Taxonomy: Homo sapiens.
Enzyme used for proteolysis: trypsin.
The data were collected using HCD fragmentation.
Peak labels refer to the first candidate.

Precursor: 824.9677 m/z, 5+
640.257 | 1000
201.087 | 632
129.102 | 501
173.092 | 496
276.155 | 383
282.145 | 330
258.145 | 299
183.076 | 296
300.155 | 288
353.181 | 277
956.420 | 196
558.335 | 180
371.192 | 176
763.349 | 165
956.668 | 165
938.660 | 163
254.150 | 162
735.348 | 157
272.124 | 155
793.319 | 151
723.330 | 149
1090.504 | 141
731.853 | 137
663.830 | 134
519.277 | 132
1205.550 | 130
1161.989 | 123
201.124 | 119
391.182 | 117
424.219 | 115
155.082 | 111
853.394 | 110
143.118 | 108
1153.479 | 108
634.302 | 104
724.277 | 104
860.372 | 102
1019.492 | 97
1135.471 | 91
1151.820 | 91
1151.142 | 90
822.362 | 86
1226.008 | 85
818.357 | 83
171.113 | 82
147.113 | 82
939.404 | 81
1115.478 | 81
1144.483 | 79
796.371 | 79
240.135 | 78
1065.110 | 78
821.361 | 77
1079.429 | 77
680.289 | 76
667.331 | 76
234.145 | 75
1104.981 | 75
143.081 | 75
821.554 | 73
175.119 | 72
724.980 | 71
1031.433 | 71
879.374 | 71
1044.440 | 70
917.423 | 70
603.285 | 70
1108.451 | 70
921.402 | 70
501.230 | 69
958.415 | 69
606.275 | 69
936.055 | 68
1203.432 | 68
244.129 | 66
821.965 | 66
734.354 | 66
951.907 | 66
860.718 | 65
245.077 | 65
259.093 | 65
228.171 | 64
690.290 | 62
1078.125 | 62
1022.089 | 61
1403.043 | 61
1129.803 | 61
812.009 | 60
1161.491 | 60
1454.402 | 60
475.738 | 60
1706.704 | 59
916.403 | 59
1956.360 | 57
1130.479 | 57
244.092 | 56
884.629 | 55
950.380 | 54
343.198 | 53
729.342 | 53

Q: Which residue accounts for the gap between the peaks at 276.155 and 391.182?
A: The residue mass of aspartate (D) is 115.027, which matches the gap of 115.027.

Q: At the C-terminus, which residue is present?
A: K, that is, lysine.

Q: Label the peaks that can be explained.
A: 147.113 (y1); 276.155 (y2); 391.182 (y3); 519.277 (y4); 634.302 (y5); 763.349 (y6); 1019.492 (y9); 1205.550 (y11); 603.285 (y11(2+)); 667.331 (y12(2+)); 731.853 (y13(2+)); 796.371 (y14(2+)); 853.394 (y15(2+)); 917.423 (y16(2+)); 1161.491 (y20(2+)); 1226.008 (y21(2+)); 860.372 (y22(3+)); 1108.451 (y28(3+)); 1151.142 (y29(3+)); 201.087 (b2); 300.155 (b3); 371.192 (b4); 724.980 (b19(3+)); 1144.483 (b20(2+)); 129.102 (y1-H2O); 258.145 (y2-H2O); 723.330 (y13-NH3(2+)); 183.076 (b2-H2O); 282.145 (b3-H2O); 353.181 (b4-H2O); 424.219 (b5-H2O); 1135.471 (b20-H2O(2+)); 173.092 (a2); 343.198 (a4); 821.361 (prec-H2O(5+)); 821.554 (prec-NH3(5+)); 143.081 (int AA); 143.118 (int AV-CO); 171.113 (int AV); 228.171 (int VK); 244.092 (int NE); 244.129 (int DK); 245.077 (int ED); 259.093 (int EE); 272.124 (int AAE); 501.230 (int KNEE); 1161.989 (y20(2+) 13C)

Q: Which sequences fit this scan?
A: EAVAAEVKNEEEDQKEDEEDQNEEKGEAGKEDKDEK (confidence 0.99)